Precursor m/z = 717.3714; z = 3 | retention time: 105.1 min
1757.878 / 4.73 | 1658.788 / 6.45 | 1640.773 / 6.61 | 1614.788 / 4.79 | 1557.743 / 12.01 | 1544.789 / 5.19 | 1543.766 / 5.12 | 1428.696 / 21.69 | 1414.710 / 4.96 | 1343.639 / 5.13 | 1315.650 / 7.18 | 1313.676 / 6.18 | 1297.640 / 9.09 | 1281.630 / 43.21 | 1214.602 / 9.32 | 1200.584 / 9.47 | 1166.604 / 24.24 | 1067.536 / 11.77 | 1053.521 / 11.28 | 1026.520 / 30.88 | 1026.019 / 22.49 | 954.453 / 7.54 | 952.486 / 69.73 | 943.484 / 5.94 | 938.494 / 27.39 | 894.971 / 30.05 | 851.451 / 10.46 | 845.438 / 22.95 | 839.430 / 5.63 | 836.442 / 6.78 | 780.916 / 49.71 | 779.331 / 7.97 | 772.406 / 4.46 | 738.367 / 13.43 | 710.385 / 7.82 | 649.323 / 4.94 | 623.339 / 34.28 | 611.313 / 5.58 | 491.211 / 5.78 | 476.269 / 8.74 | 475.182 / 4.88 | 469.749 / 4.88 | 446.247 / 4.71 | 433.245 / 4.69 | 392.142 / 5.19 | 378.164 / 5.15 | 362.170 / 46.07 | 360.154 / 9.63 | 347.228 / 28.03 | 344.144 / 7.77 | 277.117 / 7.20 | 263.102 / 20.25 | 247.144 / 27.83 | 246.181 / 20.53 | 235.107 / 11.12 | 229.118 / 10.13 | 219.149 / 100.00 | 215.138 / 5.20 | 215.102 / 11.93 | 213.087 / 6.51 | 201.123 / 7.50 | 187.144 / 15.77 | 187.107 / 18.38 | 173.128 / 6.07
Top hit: VFDVEPIRDEVLDFETVK - firm, 99%
PTMs: none
Molecular formula: C98H152N22O32
Calculated monoisotopic mass: 2149.0943 Da
Cleavages seen: 12 of 17
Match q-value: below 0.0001
Source protein: Formate acetyltransferase (pfl, Q59934)
Protein positions: 459-476
Precursor neutral mass: 2149.092 Da
Peaks accounted for: y2 at 246.181; y3 at 347.228; y4 at 476.269; y5 at 623.339; y6 at 738.367; y7 at 851.451; y13++ at 780.916; y14++ at 845.438; y15++ at 894.971; y16++ at 952.486; y17++ at 1026.019; b2 at 247.144; b3 at 362.170; b10 at 1200.584; y13-NH3++ at 772.406; y16-H2O++ at 943.484; a2 at 219.149; internal TV-CO at 173.128; internal DV-CO at 187.107; internal TV at 201.123; internal DV at 215.102; internal VE at 229.118; internal FD-CO at 235.107; internal FD at 263.102; internal FE at 277.117; internal DVE at 344.144; internal FET-H2O at 360.154; internal FET at 378.164; internal DFE at 392.142; internal FDVE at 491.211; internal PIRDE at 611.313; internal PIRDEV at 710.385; y17++ iso1 at 1026.520

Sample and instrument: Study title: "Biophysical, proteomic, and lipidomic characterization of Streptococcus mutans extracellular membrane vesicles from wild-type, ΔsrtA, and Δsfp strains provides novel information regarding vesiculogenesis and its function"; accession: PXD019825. In terms of species, the sample is from Streptococcus mutans serotype C. Sample conditions: material: cytoplasmic membrane; medium: Terleckyj defined medium; genotype: srtA deletion. The enzyme used for digestion was trypsin. The peptides were measured on Q Exactive HF.